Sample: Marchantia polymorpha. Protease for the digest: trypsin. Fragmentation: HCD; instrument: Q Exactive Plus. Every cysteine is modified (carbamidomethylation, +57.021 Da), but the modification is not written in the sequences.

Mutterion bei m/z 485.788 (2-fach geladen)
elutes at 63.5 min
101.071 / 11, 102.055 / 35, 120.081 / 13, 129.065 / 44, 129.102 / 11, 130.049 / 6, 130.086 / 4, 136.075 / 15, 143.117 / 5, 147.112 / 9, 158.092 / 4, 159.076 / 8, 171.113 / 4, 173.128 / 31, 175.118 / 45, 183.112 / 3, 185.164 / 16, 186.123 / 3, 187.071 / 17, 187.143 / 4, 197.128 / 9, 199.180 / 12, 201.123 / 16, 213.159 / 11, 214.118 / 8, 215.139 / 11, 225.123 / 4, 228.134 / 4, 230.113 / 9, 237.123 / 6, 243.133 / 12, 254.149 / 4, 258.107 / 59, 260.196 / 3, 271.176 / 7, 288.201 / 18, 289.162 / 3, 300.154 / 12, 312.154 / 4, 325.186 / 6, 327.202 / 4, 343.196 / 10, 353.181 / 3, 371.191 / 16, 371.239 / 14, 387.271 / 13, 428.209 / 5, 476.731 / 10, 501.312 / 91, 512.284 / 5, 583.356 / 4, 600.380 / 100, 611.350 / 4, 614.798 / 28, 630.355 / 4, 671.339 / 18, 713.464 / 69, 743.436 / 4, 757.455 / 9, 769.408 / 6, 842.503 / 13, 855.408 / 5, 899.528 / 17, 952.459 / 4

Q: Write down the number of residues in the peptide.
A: Length: 9 residues.

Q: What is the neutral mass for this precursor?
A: Subtract 1.00728 from the m/z and multiply the result by 2: 969.561 Da.

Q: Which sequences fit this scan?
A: AGELVNVLR [0.99]

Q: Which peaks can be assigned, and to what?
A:
ion	m/z
a2	101.071
Imm-E	102.055
b2	129.065
y1-NH3	158.092
int. GE-CO	159.076
y1	175.118
int. LV-CO	185.164
int. VN-CO	186.123
int. GE	187.071
int. LV	213.159
int. VN	214.118
int. EL-CO	215.139
int. EL-H2O	225.123
a3	230.113
int. EL	243.133
b3	258.107
y2-NH3	271.176
y2	288.201
int. GEL	300.154
int. LVN	327.202
a4	343.196
b4-H2O	353.181
b4	371.191
y3	387.271
y4	501.312
y5-NH3	583.356
y5	600.380
y6	713.464
y7	842.503
y8	899.528

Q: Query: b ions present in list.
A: b2, b3 and b4.

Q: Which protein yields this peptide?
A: RNA helicase (AXG93_1467s1250, A0A176WLM4), residues 504 to 512.

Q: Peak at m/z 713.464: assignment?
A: m/z 713.464 represents y6, namely the last 6 residues (LVNVLR), charge 1+.

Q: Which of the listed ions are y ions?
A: y1, y2, y3, y4, y5, y6, y7 and y8.